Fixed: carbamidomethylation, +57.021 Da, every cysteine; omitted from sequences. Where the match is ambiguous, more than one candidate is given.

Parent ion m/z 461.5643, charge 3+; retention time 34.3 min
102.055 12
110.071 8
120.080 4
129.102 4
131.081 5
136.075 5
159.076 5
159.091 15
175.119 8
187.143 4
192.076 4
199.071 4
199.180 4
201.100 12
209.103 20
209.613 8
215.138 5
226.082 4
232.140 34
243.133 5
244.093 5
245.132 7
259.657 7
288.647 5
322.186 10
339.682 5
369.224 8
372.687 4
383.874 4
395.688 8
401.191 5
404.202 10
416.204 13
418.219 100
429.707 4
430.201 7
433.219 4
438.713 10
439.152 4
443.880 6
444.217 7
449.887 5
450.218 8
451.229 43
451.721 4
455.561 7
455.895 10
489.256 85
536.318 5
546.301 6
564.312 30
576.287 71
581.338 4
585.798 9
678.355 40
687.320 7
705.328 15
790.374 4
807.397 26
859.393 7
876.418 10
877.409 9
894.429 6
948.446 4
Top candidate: AHLELNESAWGR
How sure: confident
Mods: none | Chemical formula: C60H91N19O19 | Monoisotopic mass: 1381.6739 Da | Mass error: -2.0 ppm | Share of listed intensity explained: 84% | Backbone bonds with an ion: 10 of 11 | Order taken from the database: A1-H2
Explained peaks: 175.119 (y1+); 232.140 (y2+); 418.219 (y3+); 209.613 (y3++); 489.256 (y4+); 245.132 (y4++); 576.287 (y5+); 288.647 (y5++); 705.328 (y6+); 209.103 (b2+); 322.186 (b3+); 451.229 (b4+); 564.312 (b5+); 678.355 (b6+); 339.682 (b6++); 807.397 (b7+); 404.202 (b7++); 894.429 (b8+); 401.191 (y3-NH3+); 201.100 (y3-NH3++); 687.320 (y6-H2O+); 433.219 (b4-H2O+); 546.301 (b5-H2O+); 790.374 (b7-NH3+); 395.688 (b7-NH3++); 876.418 (b8-H2O+); 877.409 (b8-NH3+); 438.713 (b8-H2O++); 948.446 (b9-NH3+); 536.318 (a5+); 455.561 (prec-H2O+++); 131.081 (SA-CO internal); 159.076 (SA internal); 215.138 (LE-CO internal); 226.082 (NE-H2O internal); 243.133 (LE internal); 244.093 (NE internal); 102.055 (imm(E)); 110.071 (imm(H)); 159.091 (imm(W)); 455.895 (prec-H2O+++ M+1)

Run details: Sample details: run type: standard. For these spectra the fragmentation method was HCD. The sample consists of synthetic peptides.